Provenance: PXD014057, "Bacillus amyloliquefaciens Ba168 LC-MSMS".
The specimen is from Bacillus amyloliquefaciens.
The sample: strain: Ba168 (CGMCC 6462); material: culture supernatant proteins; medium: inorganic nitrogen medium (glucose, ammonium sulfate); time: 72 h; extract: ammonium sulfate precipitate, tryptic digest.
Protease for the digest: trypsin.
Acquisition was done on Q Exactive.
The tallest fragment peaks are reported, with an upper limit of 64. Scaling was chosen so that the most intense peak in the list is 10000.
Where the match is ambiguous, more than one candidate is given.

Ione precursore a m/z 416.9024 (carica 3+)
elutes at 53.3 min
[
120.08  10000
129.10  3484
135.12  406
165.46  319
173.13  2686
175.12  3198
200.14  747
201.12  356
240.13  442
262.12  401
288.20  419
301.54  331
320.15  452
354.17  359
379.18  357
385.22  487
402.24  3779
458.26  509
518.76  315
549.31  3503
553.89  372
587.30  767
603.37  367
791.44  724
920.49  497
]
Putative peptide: SLKEELFNLR
Posterior probability: 0.99
Mods: none; Chemical formula: C56H93N15O17; Calculated monoisotopic mass: 1247.6874 Da; Mass error: -1.6 ppm; Intensity explained: 77%; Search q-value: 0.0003; Protein: Large ribosomal subunit protein uL29 (rpmC, V5ISF9); Location: 20-29; Species: Bacillus amyloliquefaciens; Precursor neutral mass: 1247.685 Da
Fragment matches:
- 120.08: imm(F)
- 173.13: a2
- 175.12: y1
- 201.12: b2
- 262.12: int FN
- 288.20: y2
- 385.22: y3-NH3
- 402.24: y3
- 458.26: b4
- 549.31: y4
- 587.30: b5
- 791.44: y6
- 920.49: y7